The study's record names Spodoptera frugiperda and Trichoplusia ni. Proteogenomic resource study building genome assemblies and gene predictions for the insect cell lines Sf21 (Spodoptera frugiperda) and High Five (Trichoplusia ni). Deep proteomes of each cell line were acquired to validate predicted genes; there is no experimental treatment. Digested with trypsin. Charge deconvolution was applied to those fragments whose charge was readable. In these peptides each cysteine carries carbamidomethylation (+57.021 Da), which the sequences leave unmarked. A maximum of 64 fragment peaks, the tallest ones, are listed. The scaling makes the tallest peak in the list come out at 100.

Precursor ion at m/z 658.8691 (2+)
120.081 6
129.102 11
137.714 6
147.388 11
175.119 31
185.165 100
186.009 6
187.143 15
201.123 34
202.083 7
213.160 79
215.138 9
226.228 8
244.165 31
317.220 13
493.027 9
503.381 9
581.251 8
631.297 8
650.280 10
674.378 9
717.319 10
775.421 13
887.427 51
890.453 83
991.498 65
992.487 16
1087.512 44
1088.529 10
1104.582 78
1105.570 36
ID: IVLTN[Deamidated]TDEIGLK (99%)
Observed mass: 1315.724 Da
Order taken from the database: I1-V2, D7-E8, G10-K12
Identified fragments: 317.22 is y3; 674.38 is y6; 775.42 is y7; 890.45 is y8; 991.50 is y9; 1104.58 is y10; 213.16 is b2; 887.43 is b8; 129.10 is y1-18; 185.17 is a2; 187.14 is internal-LT-28; 215.14 is internal-LT